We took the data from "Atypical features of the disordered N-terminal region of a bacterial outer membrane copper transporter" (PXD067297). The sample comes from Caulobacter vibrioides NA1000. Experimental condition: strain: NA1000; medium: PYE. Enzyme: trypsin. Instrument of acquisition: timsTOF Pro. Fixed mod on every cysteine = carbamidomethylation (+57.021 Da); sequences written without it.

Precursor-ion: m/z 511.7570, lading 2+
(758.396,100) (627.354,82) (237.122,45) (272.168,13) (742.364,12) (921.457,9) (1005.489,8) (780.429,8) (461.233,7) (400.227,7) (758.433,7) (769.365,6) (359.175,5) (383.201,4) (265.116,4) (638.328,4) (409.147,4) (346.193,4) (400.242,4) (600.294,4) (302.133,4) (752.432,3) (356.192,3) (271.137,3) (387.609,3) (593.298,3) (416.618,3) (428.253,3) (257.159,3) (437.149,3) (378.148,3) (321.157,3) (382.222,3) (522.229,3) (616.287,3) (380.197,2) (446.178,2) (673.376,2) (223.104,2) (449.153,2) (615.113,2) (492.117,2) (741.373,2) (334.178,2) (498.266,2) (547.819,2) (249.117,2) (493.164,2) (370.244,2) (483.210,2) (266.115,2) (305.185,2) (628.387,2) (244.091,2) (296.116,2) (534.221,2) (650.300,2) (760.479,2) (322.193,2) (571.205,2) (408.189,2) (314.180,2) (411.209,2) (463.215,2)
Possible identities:
#1 TYMNLQPR (99%)
Chemical formula: C44H71N13O13S; Theoretical neutral mass: 1021.5015 Da; Error: -2.0 ppm; From protein: TonB-dependent outer membrane receptor (CCNA_01034, A0A0H3C8G9); Species: Caulobacter vibrioides; Neutral mass: 1021.499 Da; Termini: one end was not made by the enzyme; Stretches of unproven order: P7-R8
Fragment matches:
- 237.122: a2
- 257.159: y4^2
- 265.116: b2
- 272.168: y2
- 314.180: y5^2
- 356.192: int NLQ
- 359.175: int MNL
- 378.148: b3-H2O
- 383.201: y3-NH3
- 400.227: y3
- 461.233: y7^2
- 493.164: b4-NH3
- 627.354: y5
- 741.373: y6-NH3
- 758.396: y6
- 921.457: y7